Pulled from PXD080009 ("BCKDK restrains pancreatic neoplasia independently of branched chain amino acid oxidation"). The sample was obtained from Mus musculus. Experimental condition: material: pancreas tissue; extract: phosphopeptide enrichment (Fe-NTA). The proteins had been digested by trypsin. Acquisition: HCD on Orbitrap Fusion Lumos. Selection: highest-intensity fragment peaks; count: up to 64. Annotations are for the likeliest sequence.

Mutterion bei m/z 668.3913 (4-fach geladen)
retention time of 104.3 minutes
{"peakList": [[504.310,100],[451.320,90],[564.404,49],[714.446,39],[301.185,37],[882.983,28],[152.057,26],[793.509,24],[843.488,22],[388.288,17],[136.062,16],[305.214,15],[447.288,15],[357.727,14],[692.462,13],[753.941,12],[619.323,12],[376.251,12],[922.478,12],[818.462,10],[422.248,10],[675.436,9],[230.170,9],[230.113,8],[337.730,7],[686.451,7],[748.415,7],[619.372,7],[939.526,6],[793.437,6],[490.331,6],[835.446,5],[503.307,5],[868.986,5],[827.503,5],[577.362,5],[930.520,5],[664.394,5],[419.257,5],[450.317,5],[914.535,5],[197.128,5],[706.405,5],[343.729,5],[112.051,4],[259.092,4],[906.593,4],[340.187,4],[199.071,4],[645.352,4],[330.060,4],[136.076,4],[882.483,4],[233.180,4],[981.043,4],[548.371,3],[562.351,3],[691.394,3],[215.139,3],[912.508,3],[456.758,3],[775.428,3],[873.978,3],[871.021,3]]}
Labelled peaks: 197.128 is internal IT-H2O | 215.139 is internal IT | 230.113 is internal TQ | 259.092 is internal EE | 305.214 is cleaved tag | 340.187 is internal PLE | 376.251 is b1 | 447.288 is b2 | 451.320 is y1 | 490.331 is internal GK(+304.21) | 504.310 is b3 | 562.351 is internal K(+304.21)E | 564.404 is y2 | 577.362 is internal SGK(+304.21) | 619.372 is internal GK(+304.21)E | 664.394 is internal SSGK(+304.21) | 675.436 is y3-NH3 | 686.451 is a5 | 691.394 is internal K(+304.21)EE | 692.462 is y3 | 706.405 is internal SGK(+304.21)E | 714.446 is b5 | 748.415 is internal GK(+304.21)EE | 753.941 is b10++ | 793.509 is y4 | 818.462 is b11++ | 827.503 is y9++ | 843.488 is b6 | 871.021 is y10++ | 873.978 is b12-H2O++ | 882.983 is b12++ | 906.593 is y5 | 912.508 is b7-H2O | 914.535 is y11++ | 930.520 is b7 | 939.526 is b13++ | 981.043 is b14-H2O++
Putative IDs:
  (+304.21)-AAGPLESSGK(+304.21)EEITQLK(+304.21) (prob. 0.99)
PTMs: a TMTpro tag on the N-terminus, a TMTpro tag on K10 and a TMTpro tag on K17
Elemental formula: C99[13C]21H203N23[15N]6O37
Error: -2.3 ppm
Matched intensity: 70%
Measured neutral mass: 2669.536 Da
Residues whose order the peaks leave open: P4-L5, G9-K10